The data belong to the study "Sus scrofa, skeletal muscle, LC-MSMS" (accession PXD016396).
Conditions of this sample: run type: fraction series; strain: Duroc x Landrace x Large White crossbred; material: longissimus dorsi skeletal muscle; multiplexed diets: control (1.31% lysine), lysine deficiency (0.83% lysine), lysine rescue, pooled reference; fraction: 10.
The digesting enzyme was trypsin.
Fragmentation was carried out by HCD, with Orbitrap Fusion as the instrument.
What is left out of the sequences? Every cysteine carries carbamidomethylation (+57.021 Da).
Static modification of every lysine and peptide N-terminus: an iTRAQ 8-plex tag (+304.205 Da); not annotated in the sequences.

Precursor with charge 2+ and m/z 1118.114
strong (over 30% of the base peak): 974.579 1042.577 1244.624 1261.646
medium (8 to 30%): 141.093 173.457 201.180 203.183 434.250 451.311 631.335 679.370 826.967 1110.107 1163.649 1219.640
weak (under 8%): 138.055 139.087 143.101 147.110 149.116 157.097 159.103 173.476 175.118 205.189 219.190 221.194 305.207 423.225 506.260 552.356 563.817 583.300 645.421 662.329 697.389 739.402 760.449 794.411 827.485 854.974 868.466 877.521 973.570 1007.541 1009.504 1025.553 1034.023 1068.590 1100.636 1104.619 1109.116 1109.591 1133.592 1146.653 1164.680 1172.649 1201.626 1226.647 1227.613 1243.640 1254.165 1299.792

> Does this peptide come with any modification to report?
Nope.

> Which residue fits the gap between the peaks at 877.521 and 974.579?
Between the peaks lies a gap of 97.058, matching proline (P), for which the residue mass is 97.053.

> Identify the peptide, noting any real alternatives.
YDRPGRPDPPEVTK
P(correct): 99%

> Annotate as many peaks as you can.
* 451.311 = y1
* 552.356 = y2
* 583.300 = b2
* 631.335 = b8 2+
* 739.402 = b3
* 826.967 = y12 2+
* 877.521 = y5
* 974.579 = y6
* 1109.116 = p-H2O 2+
* 1109.591 = p-NH3 2+
* 1146.653 = b7
* 1243.640 = b8-H2O
* 1244.624 = b8-NH3
* 1261.646 = b8

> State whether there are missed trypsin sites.
Count: 0.

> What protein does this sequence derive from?
Titin (A0A480SN35), residues 13168 to 13181 (shared; other genes: 19).

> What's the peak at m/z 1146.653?
m/z 1146.653 is assigned as b7, that is, the first 7 residues (YDRPGRP), charge 1+.